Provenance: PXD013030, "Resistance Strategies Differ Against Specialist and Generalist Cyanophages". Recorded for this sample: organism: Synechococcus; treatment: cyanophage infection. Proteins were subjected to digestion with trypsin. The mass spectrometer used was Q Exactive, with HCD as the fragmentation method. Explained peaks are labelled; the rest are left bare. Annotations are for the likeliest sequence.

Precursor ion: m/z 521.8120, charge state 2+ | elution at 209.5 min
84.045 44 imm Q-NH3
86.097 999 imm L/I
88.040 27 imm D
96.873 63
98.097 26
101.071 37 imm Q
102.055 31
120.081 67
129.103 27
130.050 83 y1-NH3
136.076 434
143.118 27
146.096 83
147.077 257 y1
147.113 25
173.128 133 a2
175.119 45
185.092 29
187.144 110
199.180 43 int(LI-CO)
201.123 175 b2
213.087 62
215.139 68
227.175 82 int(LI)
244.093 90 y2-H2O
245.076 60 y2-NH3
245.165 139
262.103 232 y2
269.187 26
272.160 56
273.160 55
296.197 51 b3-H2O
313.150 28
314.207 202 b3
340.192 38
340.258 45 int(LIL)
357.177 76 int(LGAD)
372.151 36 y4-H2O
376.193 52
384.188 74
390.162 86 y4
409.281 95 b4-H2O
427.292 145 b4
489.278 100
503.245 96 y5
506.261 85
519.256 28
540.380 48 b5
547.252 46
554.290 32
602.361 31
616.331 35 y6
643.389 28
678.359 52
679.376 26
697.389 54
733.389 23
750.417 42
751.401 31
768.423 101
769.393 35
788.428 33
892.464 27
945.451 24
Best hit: SLILLLGADQ [99%]
Modifications: none | Molecular formula: C47H83N11O15 | Intensity explained: 57% | Bond coverage: 7 of 9 | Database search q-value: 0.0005